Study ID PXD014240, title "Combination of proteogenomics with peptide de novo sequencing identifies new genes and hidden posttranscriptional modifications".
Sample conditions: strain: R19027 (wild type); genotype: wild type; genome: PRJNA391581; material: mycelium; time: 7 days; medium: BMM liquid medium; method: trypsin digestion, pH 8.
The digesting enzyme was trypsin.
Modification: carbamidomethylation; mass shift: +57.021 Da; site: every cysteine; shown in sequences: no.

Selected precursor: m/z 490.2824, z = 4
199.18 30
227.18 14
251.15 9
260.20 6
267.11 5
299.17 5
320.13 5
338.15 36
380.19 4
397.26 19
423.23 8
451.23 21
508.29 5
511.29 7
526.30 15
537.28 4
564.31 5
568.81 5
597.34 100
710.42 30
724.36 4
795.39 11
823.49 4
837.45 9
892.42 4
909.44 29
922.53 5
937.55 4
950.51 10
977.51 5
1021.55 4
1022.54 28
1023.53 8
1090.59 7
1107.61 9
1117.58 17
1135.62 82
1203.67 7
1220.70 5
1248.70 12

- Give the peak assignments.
  597.34 (y5); 1135.62 (b10); 338.15 (int. AEH); 199.18 (a2); 710.42 (y6); 451.23 (int. LAEH); 397.26 (y3); 526.30 (y4); 227.18 (b2); 1248.70 (b11); 251.15 (int. HL); 837.45 (b7); 1107.61 (a10); 423.23 (int. HTLA); 511.29 (b9^2); 260.20 (y2); 299.17 (y5^2); 1220.70 (a11); 508.29 (y4-18); 267.11 (int. EH); 320.13 (int. AEH-18); 937.55 (y8); 380.19 (int. EHL)

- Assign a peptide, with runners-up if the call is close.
  ILKEDHTLANLLAEHLK [99%]

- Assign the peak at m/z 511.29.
  Ion: b9^2. m/z: 511.29. Corresponds to the first 9 residues (ILKEDHTLA), charge 2+.